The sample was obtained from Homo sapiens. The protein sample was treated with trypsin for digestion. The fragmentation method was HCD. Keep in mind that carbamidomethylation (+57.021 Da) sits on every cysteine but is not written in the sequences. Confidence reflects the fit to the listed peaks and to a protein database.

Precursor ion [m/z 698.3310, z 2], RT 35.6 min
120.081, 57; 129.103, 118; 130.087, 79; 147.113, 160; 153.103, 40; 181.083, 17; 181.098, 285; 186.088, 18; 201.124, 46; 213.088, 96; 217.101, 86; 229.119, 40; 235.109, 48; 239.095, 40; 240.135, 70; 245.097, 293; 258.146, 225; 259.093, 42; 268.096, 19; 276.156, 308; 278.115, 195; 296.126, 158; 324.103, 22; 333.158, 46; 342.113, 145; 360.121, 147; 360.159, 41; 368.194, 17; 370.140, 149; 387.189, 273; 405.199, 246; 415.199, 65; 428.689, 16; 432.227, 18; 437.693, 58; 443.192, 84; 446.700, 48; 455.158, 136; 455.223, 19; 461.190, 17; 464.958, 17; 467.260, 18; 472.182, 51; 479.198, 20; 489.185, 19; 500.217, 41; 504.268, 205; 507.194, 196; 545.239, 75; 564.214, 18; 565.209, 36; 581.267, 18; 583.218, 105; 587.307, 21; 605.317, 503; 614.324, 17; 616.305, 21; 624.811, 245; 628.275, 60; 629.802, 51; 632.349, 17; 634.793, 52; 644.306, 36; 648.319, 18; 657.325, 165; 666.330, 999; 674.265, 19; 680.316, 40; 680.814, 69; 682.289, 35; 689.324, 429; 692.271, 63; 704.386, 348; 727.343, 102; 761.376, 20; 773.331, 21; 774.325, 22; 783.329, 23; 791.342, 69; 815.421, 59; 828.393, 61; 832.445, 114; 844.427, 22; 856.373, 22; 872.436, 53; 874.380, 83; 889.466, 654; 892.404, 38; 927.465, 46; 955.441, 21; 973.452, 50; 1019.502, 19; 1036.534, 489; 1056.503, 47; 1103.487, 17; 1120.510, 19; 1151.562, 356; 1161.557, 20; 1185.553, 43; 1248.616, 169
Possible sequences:
1. M[Oxidation]PDFGQVTVEEK	high, 99%
Modified residues: oxidation on M1
Monoisotopic mass: 1394.6388 Da
Error: +6.2 ppm
Protein match: Zinc finger protein 3 (ZNF3, P17036)
Location: 152-163
Organism: Homo sapiens
Measured neutral mass: 1394.647 Da
Fragment annotation:
147.113: y1
276.156: y2
405.199: y3
504.268: y4
605.317: y5
704.386: y6
832.445: y7
889.466: y8
1036.534: y9
1151.562: y10
1248.616: y11
624.811: y11++
245.097: b2
360.121: b3
507.194: b4
564.214: b5
692.271: b6
791.342: b7
1120.510: b10
129.103: y1-H2O
130.087: y1-NH3
258.146: y2-H2O
387.189: y3-H2O
587.307: y5-H2O
815.421: y7-NH3
872.436: y8-NH3
1019.502: y9-NH3
181.098: b2-CH4SO
296.126: b3-CH4SO
342.113: b3-H2O
443.192: b4-CH4SO
489.185: b4-H2O
500.217: b5-CH4SO
628.275: b6-CH4SO
674.265: b6-H2O
727.343: b7-CH4SO
773.331: b7-H2O
828.393: b8-CH4SO
874.380: b8-H2O
927.465: b9-CH4SO
973.452: b9-H2O
1056.503: b10-CH4SO
1185.553: b11-CH4SO
217.101: a2
479.198: a4
666.330: parent-CH4SO++
689.324: parent-H2O++
186.088: GQ internal
201.124: VT internal
213.088: PD internal
229.119: VE internal
259.093: EE internal
333.158: FGQ internal
360.159: PDF internal
432.227: FGQV internal
545.239: PDFGQ internal
644.306: PDFGQV internal
120.081: imm. F